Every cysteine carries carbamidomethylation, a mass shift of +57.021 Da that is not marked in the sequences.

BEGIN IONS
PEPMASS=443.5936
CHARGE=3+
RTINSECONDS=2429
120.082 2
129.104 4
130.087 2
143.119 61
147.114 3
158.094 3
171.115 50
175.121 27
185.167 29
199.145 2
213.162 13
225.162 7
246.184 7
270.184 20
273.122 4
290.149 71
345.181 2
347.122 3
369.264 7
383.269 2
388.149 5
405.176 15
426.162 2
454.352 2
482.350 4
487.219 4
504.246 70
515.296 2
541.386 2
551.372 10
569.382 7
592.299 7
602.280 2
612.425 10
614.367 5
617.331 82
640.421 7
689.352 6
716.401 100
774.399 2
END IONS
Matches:
* RVLISAPSGSDVK (confidence 90%)
Monoisotopic mass: 1327.7460 Da; Precursor error: +9.8 ppm; Intensity explained: 12%; Bonds covered: 7 of 12; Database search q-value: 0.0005; Stretches of unproven order: R1-L3, S8-D11
Peak identities: 612.425 [a6], 551.372 [b5-H2O], 246.184 [y2], 569.382 [b5], 369.264 [b3], 592.299 [y6], 640.421 [b6], 689.352 [y7], 482.350 [b4], 129.104 [y1-H2O], 147.114 [y1], 120.082 [b2-NH3++], 345.181 [y7++], 454.352 [a4], 541.386 [a5], 130.087 [y1-NH3]

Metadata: The sample was digested using trypsin. Instrument = Orbitrap Fusion Lumos; fragmentation = HCD.